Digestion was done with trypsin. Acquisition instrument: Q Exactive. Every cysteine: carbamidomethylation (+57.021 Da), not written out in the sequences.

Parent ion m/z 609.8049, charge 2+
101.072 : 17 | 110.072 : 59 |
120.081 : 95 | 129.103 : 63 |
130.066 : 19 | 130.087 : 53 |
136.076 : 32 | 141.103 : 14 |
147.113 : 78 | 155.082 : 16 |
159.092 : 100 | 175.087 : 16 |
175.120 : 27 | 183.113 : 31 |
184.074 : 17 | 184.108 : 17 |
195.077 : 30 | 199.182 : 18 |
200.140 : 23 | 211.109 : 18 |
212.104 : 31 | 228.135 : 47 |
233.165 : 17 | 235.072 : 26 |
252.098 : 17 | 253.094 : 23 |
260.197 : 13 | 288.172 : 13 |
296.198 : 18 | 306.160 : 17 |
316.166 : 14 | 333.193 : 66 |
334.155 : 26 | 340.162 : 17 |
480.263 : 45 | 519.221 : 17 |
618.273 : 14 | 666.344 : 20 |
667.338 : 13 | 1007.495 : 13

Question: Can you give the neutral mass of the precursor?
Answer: 1217.595 Da, which is the difference m/z − 1.00728 multiplied by 2.

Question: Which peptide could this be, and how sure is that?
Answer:
1. NPGANVWFWK [99%]

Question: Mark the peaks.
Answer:
ion	m/z
immonium W	159.092
immonium F	120.081
y(1)+	147.113
y(2)+	333.193
y(1)-H2O+	129.103
y(1)-NH3+	130.087
y(3)+	480.263
b(2)+	212.104
b(2)-NH3+	195.077
int WF	334.155
y(4)+	666.344
a(2)+	184.108
b(3)-NH3+	252.098
int WF-CO	306.160
b(4)+	340.162
int PG	155.082
y(2)-NH3+	316.166

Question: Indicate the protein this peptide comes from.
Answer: ethanolamine-phosphate cytidylyltransferase (NCU04289, Q1K782), residues 200 to 209.

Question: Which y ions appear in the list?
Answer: y1, y2, y3 and y4.

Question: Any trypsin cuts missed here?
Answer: Zero missed sites.